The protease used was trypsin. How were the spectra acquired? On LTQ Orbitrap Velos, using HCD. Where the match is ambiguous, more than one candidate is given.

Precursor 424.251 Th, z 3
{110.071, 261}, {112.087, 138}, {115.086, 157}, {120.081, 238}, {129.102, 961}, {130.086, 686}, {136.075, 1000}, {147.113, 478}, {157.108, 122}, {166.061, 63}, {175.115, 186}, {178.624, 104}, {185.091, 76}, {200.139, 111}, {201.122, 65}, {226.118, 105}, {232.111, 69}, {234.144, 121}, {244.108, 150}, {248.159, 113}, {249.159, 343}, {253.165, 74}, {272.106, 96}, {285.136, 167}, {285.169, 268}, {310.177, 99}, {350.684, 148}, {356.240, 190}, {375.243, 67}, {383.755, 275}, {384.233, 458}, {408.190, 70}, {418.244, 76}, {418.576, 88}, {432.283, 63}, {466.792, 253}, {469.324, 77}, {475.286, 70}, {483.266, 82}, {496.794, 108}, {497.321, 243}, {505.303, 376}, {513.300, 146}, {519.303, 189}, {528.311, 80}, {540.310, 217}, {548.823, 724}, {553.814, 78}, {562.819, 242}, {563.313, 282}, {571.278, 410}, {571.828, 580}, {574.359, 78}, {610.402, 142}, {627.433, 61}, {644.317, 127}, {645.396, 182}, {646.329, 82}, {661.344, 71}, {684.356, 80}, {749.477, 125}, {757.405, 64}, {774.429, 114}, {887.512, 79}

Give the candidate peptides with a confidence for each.
RQVLIRPC[Propionamide]SK [90%]

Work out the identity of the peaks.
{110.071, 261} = ?, {112.087, 138} = R-NH3 immonium, {115.086, 157} = ?, {120.081, 238} = ?, {129.102, 961} = y1-H2O, {130.086, 686} = y1-NH3, {136.075, 1000} = ?, {147.113, 478} = y1, {157.108, 122} = ?, {166.061, 63} = ?, {175.115, 186} = ?, {178.624, 104} = ?, {185.091, 76} = ?, {200.139, 111} = ?, {201.122, 65} = ?, {226.118, 105} = ?, {232.111, 69} = ?, {234.144, 121} = y2, {244.108, 150} = ?, {248.159, 113} = ?, {249.159, 343} = b4²⁺, {253.165, 74} = ?, {272.106, 96} = internal PC[Propionamide], {285.136, 167} = ?, {285.169, 268} = b2, {310.177, 99} = ?, {350.684, 148} = ?, {356.240, 190} = a3, {375.243, 67} = b6-NH3²⁺, {383.755, 275} = b6²⁺, {384.233, 458} = b3, {408.190, 70} = y3, {418.244, 76} = prec-H2O³⁺, {418.576, 88} = prec-NH3³⁺, {432.283, 63} = b7²⁺, {466.792, 253} = ?, {469.324, 77} = a4, {475.286, 70} = ?, {483.266, 82} = ?, {496.794, 108} = ?, {497.321, 243} = b4, {505.303, 376} = ?, {513.300, 146} = ?, {519.303, 189} = b8²⁺, {528.311, 80} = ?, {540.310, 217} = ?, {548.823, 724} = y9-H2O²⁺, {553.814, 78} = b9-H2O²⁺, {562.819, 242} = b9²⁺, {563.313, 282} = ?, {571.278, 410} = ?, {571.828, 580} = ?, {574.359, 78} = ?, {610.402, 142} = b5, {627.433, 61} = ?, {644.317, 127} = y5-NH3, {645.396, 182} = ?, {646.329, 82} = ?, {661.344, 71} = y5, {684.356, 80} = ?, {749.477, 125} = b6-NH3, {757.405, 64} = y6-NH3, {774.429, 114} = y6, {887.512, 79} = y7

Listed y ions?
y1, y2, y3, y5, y6 and y7.

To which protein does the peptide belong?
Small ribosomal subunit protein uS8 (RPS15A, P62244), residues 23 to 32.

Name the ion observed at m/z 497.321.
The m/z 497.321 peak is b4, meaning the first 4 residues (RQVL), charge 1+.